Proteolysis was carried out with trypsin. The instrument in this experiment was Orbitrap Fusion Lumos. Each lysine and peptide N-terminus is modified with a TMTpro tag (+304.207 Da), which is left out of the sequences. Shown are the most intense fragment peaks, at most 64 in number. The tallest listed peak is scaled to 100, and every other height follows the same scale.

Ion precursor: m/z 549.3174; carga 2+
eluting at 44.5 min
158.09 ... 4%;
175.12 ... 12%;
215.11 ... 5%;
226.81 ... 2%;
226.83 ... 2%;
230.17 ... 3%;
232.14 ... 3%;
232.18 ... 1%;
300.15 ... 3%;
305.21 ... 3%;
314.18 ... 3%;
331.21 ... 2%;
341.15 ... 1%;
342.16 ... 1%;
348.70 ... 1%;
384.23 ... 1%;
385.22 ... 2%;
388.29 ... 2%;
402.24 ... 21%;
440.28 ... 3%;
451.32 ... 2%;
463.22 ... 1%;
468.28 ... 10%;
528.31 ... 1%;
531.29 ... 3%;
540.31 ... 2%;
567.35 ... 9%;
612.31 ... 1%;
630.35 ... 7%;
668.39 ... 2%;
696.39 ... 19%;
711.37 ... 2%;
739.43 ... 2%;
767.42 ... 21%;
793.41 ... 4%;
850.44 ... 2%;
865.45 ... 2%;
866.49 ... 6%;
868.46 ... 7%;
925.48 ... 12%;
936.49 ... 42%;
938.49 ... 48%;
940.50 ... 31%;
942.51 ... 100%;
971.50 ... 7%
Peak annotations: [(175.12, "y1"), (232.14, "y2"), (331.21, "y3"), (402.24, "y4"), (531.29, "y5"), (630.35, "y6"), (468.28, "b1"), (567.35, "b2"), (696.39, "b3"), (767.42, "b4"), (866.49, "b5"), (158.09, "y1-NH3"), (215.11, "y2-NH3"), (314.18, "y3-NH3"), (384.23, "y4-H2O"), (385.22, "y4-NH3"), (440.28, "a1"), (668.39, "a3"), (739.43, "a4"), (540.31, "prec-H2O++"), (300.15, "internal VEA"), (305.21, "whole tag")]
ID: YVEAVGR (firm, 99%)
PTMs: only the fixed ones
Formula: C43[13C]7H81N11[15N]2O14
Precursor error: +0.1 ppm
Intensity explained: 34%
Bond coverage: 6 of 6
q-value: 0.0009
Observed mass: 1096.620 Da